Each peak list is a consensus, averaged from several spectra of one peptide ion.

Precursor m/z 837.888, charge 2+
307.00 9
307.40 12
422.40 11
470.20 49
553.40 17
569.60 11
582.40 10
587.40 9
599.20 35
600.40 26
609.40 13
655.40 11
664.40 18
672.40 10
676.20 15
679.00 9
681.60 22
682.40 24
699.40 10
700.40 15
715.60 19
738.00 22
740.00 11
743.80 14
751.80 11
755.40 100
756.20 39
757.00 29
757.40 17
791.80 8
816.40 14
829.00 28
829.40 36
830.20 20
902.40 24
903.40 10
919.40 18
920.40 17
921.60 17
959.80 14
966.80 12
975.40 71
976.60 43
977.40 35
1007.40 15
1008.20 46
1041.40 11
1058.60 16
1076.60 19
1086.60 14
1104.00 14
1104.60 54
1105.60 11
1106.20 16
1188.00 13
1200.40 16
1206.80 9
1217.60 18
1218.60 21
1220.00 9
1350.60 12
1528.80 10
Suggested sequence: IGSAELEGYGVEYC[Carbamidomethyl]K
Confidence: very high
Next best: none found
Elemental formula: C73H111N17O26S
Theoretical neutral mass: 1673.7607 Da
Bond coverage: 8 of 14
Fragment annotation: y2 307.00, y3 470.20, y4 599.20, y6 755.40, y8 975.40, y9 1104.60, y10 1217.60, y10++ 609.40, b7 700.40, b11 1076.60, b14 1528.80, b7-H2O 682.40, b9-H2O 902.40, b11-H2O 1058.60, b13-H2O 1350.60, prec-H2O++ 829.00, b9-H2O isotope 903.40, y8 isotope 976.60, y9 isotope 1105.60

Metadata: Taxonomy: Danio rerio. Acquired with CID fragmentation. Fragment masses are of low resolution, good to about 0.5 m/z.